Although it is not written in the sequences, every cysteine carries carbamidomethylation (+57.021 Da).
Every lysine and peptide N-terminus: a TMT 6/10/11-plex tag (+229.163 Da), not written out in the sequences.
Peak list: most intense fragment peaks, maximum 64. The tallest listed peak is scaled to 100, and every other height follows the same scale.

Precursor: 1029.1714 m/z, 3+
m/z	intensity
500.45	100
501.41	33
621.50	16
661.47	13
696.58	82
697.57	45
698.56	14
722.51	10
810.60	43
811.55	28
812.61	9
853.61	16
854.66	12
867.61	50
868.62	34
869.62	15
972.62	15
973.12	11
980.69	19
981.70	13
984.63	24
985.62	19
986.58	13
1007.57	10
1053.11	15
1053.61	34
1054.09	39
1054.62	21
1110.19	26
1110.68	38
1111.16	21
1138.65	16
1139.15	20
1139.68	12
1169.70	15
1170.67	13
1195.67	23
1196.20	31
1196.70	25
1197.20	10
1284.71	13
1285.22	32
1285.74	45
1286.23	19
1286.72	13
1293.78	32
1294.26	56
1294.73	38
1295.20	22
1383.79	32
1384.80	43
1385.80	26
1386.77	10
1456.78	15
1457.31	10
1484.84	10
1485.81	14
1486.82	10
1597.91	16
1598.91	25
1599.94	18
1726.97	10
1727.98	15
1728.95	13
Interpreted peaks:
y4: 500.45
y6: 696.58
y8: 867.61
y6 M+1: 697.57
y7: 810.60
y8 M+1: 868.62
y4 M+1: 501.41
b10: 1383.79
y7 M+1: 811.55
b6: 984.63
y9: 980.69
b6 M+1: 985.62
b3: 621.50
b12: 1597.91
b5: 853.61
b8: 1169.70
b16^2+: 1053.11
b8 M+1: 1170.67
y9 M+1: 981.70
b9: 1284.71
b11: 1484.84
b13: 1726.97
b4: 722.51
Top candidate: DIYTMMGQN[Deamidated]VTLECFALGNPVPDIR picked at isotope +1 (weak, 50%); else DIYTMMGQ[Deamidated]N[Deamidated]VTLECFALGNPVPDIR (very weak, 20%); else DIYTMMGQ[Deamidated]NVTLECFALGNPVPDIR picked at isotope +1 (very weak, 15%)
The 1 Da shift has two readings: isotope or deamidation.
Measured neutral mass: 3084.492 Da (M+1 peak)

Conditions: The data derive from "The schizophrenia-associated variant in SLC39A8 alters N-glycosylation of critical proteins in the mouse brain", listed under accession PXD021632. Sample conditions: organism: Mus musculus; material: cerebral cortex; time: adult; extract: N-glycopeptides (HILIC and multi-lectin enrichment, PNGase F deglycosylated); fraction: 11. Protease for the digest: trypsin. The mass spectrometer used was Orbitrap Fusion Lumos, with CID as the fragmentation method. Fragment tolerance: 0.5 m/z.